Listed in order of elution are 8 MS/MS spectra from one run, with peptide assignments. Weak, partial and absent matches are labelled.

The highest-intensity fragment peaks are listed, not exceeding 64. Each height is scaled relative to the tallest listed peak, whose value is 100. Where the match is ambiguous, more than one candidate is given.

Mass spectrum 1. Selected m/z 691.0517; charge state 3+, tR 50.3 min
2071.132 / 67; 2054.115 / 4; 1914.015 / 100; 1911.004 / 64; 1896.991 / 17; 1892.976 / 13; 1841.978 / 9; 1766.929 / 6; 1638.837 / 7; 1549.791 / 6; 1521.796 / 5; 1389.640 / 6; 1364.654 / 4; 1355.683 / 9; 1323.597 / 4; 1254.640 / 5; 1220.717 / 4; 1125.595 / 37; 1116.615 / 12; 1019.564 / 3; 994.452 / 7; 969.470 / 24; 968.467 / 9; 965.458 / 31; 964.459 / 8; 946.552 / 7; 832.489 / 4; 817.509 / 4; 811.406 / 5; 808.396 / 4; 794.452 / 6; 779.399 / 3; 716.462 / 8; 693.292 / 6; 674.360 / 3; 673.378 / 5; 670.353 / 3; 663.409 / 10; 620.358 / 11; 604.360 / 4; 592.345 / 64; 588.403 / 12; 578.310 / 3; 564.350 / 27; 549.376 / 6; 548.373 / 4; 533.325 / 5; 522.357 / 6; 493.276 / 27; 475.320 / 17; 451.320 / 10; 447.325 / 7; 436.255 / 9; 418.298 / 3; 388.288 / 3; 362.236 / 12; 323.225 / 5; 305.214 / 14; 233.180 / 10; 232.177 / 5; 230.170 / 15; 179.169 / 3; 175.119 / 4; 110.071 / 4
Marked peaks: no ion series assigned
Top candidate: unidentified

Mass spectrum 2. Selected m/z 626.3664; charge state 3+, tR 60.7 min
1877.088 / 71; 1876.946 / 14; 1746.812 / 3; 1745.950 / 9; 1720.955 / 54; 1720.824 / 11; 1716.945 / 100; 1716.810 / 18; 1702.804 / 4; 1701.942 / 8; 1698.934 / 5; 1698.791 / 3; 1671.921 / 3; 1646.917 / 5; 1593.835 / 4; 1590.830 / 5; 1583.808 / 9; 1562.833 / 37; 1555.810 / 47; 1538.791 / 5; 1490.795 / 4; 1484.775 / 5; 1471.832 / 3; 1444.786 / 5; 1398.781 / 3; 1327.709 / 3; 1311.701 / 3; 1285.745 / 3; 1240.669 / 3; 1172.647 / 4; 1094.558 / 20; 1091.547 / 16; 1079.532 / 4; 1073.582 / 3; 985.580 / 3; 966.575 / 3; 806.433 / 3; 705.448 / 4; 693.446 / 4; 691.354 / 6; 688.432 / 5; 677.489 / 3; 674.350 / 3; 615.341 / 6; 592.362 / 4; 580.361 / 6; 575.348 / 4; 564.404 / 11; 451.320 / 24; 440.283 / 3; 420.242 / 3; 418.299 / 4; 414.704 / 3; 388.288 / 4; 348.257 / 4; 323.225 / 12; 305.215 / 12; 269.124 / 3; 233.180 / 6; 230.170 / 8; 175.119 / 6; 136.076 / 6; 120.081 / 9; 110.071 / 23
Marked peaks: 451.320 -> y1, 1073.582 -> y7, 1172.647 -> y8, 1471.832 -> y11, 592.362 -> b3, 705.448 -> b4, 1240.669 -> b9, 1327.709 -> b10, 1877.088 -> precursor, 305.215 -> whole tag
Top candidate: (+304.21)-TSVIVTSPESVK(+304.21) with a sodium ion in place of a proton (+21.982 Da); the site is not settled, probability 40% or other, probability 60%

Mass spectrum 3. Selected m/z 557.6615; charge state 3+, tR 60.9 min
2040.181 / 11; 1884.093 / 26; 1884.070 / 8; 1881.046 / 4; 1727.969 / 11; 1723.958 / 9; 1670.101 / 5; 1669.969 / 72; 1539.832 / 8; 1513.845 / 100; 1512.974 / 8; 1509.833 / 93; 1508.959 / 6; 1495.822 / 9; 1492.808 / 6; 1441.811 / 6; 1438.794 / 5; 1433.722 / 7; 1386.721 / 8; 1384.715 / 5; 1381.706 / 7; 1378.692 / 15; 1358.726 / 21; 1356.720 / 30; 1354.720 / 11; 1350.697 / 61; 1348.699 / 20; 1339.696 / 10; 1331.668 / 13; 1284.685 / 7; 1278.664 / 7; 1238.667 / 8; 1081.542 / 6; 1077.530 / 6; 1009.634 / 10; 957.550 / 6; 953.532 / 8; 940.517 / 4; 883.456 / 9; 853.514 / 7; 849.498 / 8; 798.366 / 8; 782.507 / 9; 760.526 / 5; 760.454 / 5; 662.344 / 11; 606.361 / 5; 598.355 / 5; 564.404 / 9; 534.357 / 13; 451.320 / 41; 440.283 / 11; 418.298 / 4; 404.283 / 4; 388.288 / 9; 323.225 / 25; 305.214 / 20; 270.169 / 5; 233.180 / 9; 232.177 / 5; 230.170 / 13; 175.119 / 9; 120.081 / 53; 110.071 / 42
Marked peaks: no ion series assigned
Top candidate: none found

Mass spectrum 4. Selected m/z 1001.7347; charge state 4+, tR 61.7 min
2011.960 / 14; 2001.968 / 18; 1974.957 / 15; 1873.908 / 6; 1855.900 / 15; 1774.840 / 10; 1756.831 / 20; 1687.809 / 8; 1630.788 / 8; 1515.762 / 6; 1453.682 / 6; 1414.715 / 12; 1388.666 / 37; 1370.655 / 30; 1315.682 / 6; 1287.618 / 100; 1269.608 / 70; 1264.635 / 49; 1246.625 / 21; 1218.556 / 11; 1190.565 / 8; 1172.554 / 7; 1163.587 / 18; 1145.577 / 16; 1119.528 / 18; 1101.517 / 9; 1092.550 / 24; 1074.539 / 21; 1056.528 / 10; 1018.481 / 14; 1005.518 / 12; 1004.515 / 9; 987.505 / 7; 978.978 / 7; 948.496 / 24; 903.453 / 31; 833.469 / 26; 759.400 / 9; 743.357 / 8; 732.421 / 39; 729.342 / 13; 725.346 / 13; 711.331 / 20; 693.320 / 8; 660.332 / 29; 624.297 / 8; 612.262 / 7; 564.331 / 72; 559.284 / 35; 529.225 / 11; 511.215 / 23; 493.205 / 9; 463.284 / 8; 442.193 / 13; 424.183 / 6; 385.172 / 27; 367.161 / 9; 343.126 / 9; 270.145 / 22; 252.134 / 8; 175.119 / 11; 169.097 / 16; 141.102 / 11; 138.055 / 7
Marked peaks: 175.119 -> y1, 559.284 -> y5, 660.332 -> y6, 759.400 -> y7, 903.453 -> y9, 1018.481 -> y10, 1119.528 -> y11, 1190.565 -> y12, 1287.618 -> y13, 1388.666 -> y14, 1370.655 -> y29^2, 463.284 -> b2, 564.331 -> b3, 732.421 -> b5, 833.469 -> b6, 948.496 -> b7, 1005.518 -> b8, 1092.550 -> b9, 1163.587 -> b10, 1264.635 -> b11, 1515.762 -> b14, 1630.788 -> b15, 1687.809 -> b16, 1774.840 -> b17, 1873.908 -> b18, 1974.957 -> b19, 1101.517 -> y11-18, 1172.554 -> y12-18, 1269.608 -> y13-18, 2011.960 -> y21-18, 987.505 -> b8-18, 1074.539 -> b9-18, 1145.577 -> b10-18, 1246.625 -> b11-18, 1414.715 -> b13-18, 1756.831 -> b17-18, 1855.900 -> b18-18, 141.102 -> int PA-28, 169.097 -> int PA, 252.134 -> int PAT(-18.01), 270.145 -> int ATP, 343.126 -> int T(-18.01)DGS, 367.161 -> int PAT(-18.01)D, 385.172 -> int PATD, 424.183 -> int PAT(-18.01)DG, 442.193 -> int PATDG, 511.215 -> int PAT(-18.01)DGS, 529.225 -> int PATDGS
Top candidate: (+304.21)-SATPATDGSATPAT(-18.01)DGSVTPATDGSITPATDGSVTPATDR, probability 45% or (+304.21)-SATPATDGSATPATD(-18.01)GSVTPATDGSITPATDGSVTPATDR, probability 15% or (+304.21)-SATPATDGSAT(-18.01)PATDGSVTPATDGSITPATDGSVTPATDR, probability 10% or other, probability 30%
These differ only in where the modification sits.

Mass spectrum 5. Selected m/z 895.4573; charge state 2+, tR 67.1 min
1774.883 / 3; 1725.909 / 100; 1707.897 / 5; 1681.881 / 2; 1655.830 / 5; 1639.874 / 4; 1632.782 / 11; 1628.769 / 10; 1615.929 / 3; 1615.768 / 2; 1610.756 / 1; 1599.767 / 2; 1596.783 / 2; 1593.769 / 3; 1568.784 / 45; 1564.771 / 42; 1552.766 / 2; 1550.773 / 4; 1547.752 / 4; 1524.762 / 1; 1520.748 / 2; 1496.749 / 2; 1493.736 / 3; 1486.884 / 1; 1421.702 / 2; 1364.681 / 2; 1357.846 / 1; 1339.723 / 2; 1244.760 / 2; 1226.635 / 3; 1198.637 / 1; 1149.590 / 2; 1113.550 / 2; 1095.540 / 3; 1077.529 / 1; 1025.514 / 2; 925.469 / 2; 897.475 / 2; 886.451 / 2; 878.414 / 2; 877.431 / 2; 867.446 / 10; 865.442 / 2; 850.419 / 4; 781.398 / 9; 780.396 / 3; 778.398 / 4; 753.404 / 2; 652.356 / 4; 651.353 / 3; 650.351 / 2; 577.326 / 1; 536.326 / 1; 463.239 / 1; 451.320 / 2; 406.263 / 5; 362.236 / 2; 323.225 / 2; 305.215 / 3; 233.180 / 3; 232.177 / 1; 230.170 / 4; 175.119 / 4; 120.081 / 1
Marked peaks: 175.119 -> y1, 865.442 -> y7, 362.236 -> b1, 577.326 -> b4, 778.398 -> b7, 925.469 -> b8, 1113.550 -> b10, 1226.635 -> b11, 1339.723 -> b12, 1149.590 -> y11-64, 1364.681 -> y14-64, 1095.540 -> b10-18, 897.475 -> a8, 1198.637 -> a11, 886.451 -> precursor-18^2, 120.081 -> F immonium, 305.215 -> whole tag
Top candidate: (+304.21)-GGGTGSGFTSLLM(+15.99)ER, probability 90%
PTMs: a TMTpro tag on the N-terminus and oxidation on M13
Share of listed intensity explained: 11%
Cleavage: one end was not made by the enzyme

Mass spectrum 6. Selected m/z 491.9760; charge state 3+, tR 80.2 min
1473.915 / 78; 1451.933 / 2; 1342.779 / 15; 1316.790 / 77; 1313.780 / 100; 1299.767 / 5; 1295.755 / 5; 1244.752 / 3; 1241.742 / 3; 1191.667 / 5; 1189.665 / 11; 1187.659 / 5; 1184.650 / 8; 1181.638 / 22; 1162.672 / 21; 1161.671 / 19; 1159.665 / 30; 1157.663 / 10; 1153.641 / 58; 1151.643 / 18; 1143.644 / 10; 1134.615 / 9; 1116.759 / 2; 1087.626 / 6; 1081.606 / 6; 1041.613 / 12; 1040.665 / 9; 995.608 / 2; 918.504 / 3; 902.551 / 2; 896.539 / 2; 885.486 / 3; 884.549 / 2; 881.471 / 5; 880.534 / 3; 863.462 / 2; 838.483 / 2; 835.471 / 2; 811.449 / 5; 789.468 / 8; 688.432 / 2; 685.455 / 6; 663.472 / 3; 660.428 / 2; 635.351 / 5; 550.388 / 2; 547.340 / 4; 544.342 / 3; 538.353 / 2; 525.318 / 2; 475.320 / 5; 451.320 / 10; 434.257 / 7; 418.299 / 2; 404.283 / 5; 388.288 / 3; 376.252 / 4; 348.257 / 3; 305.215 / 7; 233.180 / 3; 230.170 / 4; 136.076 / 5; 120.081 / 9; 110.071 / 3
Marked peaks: 451.320 -> y1, 550.388 -> y2, 663.472 -> y3, 1040.665 -> y6, 434.257 -> b1, 547.340 -> b2, 660.428 -> b3, 811.449 -> b4, 1473.915 -> precursor, 305.215 -> whole tag
Top candidate: (+304.21)-ELLEIVK(+304.21) + a sodium ion in place of a proton (+21.982 Da) (site open), probability 40% or other, probability 60%

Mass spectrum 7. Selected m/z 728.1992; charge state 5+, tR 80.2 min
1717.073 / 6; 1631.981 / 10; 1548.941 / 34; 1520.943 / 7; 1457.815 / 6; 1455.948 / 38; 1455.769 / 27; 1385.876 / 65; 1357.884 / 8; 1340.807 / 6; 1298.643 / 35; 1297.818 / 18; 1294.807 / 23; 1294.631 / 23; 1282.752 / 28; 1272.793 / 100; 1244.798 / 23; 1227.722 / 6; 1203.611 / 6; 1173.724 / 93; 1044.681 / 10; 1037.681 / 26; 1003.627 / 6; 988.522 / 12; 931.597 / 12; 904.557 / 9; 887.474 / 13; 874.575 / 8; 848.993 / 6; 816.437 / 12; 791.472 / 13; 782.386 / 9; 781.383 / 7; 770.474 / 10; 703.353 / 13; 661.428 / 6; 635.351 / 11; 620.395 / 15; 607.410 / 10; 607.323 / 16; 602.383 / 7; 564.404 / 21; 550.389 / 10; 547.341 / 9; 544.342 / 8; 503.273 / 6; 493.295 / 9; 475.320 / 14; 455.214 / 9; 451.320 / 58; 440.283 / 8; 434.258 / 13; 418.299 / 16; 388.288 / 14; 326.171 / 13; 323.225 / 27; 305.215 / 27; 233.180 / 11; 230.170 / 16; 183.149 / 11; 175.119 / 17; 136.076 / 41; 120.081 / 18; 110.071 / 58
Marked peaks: 451.320 -> y1, 564.404 -> y2, 874.575 -> b2, 931.597 -> b3, 1044.681 -> b4, 1173.724 -> b5, 1272.793 -> b6, 1385.876 -> b7, 1548.941 -> b8, 1631.981 -> b9-64, 1244.798 -> a6, 1357.884 -> a7, 1520.943 -> a8, 326.171 -> int PID, 455.214 -> int EPID, 110.071 -> H immonium, 136.076 -> Y immonium, 305.215 -> whole tag
Top candidate: (+304.21)-K(+304.21)HGLEVIYM(+15.99)IEPIDEYC(+57.02)VQQ(+0.98)LK(+304.21) via the M+2 peak, probability 40% or (+304.21)-K(+304.21)HGLEVIYM(+15.99)IEPIDEYC(+57.02)VQ(+0.98)QLK(+304.21) via the M+2 peak, probability 25% or other, probability 35%

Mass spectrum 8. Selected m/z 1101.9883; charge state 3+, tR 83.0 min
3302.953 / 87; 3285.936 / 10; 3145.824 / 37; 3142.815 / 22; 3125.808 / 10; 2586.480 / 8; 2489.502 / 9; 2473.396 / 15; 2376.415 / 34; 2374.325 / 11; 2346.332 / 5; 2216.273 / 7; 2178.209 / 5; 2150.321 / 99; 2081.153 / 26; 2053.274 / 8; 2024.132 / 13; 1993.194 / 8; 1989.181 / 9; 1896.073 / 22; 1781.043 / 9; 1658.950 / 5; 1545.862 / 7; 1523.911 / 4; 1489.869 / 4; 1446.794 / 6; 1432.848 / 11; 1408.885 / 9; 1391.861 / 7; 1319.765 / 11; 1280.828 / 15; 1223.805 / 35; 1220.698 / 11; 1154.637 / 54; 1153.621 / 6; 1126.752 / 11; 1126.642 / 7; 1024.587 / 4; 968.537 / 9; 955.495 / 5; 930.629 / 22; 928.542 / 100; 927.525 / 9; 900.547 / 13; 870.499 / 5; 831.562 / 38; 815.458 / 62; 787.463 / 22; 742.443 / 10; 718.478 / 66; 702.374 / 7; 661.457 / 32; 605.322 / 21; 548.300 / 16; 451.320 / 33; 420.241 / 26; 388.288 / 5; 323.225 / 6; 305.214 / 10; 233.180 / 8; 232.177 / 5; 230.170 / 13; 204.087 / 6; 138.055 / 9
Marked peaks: 451.320 -> y1, 661.457 -> y3, 718.478 -> y4, 831.562 -> y5, 930.629 -> y6, 1126.752 -> y8, 1223.805 -> y9, 1280.828 -> y10, 1408.885 -> y11, 1523.911 -> y12, 2053.274 -> y14, 2150.321 -> y15, 2376.415 -> y17, 2489.502 -> y18, 420.241 -> b1, 548.300 -> b2, 605.322 -> b3, 702.374 -> b4, 815.458 -> b5, 928.542 -> b6, 1154.637 -> b8, 1781.043 -> b11, 1896.073 -> b12, 2024.132 -> b13, 2081.153 -> b14, 2178.209 -> b15, 2374.325 -> b17, 2473.396 -> b18, 2586.480 -> b19, 1391.861 -> y11-17, 787.463 -> a5, 900.547 -> a6, 1126.642 -> a8, 2346.332 -> a17, 742.443 -> int PPK(+304.21)N(+0.98), 870.499 -> int PPK(+304.21)N(+0.98)Q, 927.525 -> int PPK(+304.21)N(+0.98)QG, 968.537 -> int PEPPK(+304.21)N(+0.98), 305.214 -> whole tag
Top candidate: (+304.21)-DQGPILPEPPK(+304.21)N(+0.98)QGPPVVLGPIK(+304.21), probability 99%
PTMs: a TMTpro tag on the N-terminus, a TMTpro tag on K11, deamidation on N12 and a TMTpro tag on K23
Share of listed intensity explained: 74%

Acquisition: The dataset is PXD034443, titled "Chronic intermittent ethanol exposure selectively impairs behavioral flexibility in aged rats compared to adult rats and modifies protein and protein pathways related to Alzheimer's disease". The sample analysed here came from Rattus norvegicus. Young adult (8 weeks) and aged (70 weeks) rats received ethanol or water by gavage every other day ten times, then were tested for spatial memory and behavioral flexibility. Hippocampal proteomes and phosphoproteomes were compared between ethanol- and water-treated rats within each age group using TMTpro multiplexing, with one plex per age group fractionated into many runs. The digesting enzyme was trypsin. Data acquired on Q Exactive HF.